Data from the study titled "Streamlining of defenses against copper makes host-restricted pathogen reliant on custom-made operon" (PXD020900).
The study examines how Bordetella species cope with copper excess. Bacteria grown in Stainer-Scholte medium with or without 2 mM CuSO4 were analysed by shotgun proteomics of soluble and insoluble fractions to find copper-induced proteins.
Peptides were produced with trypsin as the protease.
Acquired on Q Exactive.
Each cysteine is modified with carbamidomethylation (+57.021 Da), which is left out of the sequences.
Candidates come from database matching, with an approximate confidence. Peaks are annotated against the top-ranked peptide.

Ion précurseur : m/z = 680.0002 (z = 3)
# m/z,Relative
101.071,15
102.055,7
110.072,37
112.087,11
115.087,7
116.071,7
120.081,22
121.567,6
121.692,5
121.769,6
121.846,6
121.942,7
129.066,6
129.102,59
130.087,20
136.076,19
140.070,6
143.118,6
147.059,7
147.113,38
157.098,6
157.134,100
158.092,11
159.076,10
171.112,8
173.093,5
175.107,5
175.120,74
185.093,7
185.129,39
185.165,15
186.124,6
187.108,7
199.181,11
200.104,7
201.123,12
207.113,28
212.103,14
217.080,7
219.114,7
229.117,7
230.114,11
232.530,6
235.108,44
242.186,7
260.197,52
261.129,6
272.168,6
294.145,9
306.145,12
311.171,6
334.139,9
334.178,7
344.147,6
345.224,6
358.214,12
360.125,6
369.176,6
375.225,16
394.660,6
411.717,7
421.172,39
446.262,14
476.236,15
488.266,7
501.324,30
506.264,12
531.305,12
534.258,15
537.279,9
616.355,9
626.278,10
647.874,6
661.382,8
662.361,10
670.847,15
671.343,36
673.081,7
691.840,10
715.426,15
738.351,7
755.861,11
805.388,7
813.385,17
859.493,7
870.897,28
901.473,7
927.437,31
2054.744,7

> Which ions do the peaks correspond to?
{"imm. Q": 101.071, "imm. E": 102.055, "imm. R-NH3": 112.087, "imm. Y": 136.076, "a2": 157.134, "y1-NH3": 158.092, "y1": 175.120, "b2": 185.129, "internal IDD": 344.147, "y6++": 411.717, "y7++": 476.236, "y4": 537.279, "y11++": 691.840, "y12++": 755.861, "y13++": 813.385, "y14++": 870.897, "y15++": 927.437}

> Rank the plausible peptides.
AIIDDQSKTDEERYQAR
ID confidence: high, 99%

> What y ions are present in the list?
y1, y4, y6, y7, y11, y12, y13, y14 and y15.

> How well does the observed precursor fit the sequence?
The theoretical value, m/z 679.9994, yields a relative error of +1.2 ppm.

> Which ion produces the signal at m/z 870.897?
Peak m/z 870.897 -> y14++: the last 14 residues (DDQSKTDEERYQAR), charge 2+.